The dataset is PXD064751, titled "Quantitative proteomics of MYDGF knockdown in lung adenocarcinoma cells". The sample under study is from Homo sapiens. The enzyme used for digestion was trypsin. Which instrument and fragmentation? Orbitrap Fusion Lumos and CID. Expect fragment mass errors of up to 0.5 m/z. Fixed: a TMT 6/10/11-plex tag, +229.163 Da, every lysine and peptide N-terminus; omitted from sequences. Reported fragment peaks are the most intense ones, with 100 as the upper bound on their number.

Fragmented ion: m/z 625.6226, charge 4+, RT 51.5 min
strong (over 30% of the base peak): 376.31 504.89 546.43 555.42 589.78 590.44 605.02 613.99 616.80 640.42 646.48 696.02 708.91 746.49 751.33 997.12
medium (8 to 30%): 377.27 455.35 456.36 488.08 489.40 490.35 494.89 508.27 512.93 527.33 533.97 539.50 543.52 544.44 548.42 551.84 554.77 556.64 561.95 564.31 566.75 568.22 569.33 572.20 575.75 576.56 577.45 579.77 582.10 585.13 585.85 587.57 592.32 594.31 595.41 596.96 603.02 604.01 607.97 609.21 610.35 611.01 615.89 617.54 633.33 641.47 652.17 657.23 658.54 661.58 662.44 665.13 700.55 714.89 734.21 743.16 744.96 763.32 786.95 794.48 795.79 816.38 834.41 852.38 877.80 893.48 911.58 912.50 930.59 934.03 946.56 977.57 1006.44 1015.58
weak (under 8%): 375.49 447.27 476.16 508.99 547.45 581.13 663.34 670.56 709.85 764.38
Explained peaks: y1+ at 376.31 | y2+ at 489.40 | y3+ at 546.43 | y4+ at 633.33 | y5+ at 746.49 | y7++ at 504.89 | y8++ at 555.42 | y9++ at 605.02 | y10++ at 661.58 | y11++ at 743.16 | y14++ at 930.59 | b3+ at 527.33 | b4+ at 640.42 | b7+ at 1015.58 | b9++ at 646.48 | b10++ at 696.02 | b14++ at 934.03 | b15++ at 977.57 | b16-H2O++ at 997.12 | y1+ 13C at 377.27 | y2+ 13C at 490.35 | y3+ 13C at 547.45 | b4+ 13C at 641.47
Candidate: ALLLPDYYLVTVM(+31.99)LSGIK
Confidence in the match: 90%
Formula: C112[13C]8H197N21[15N]2O31S
Mass error: +5.5 ppm
Bond coverage: 12 of 17
Observed mass: 2498.461 Da
Order not shown by the fragments: A1-L3, P5-Y7, V12-M13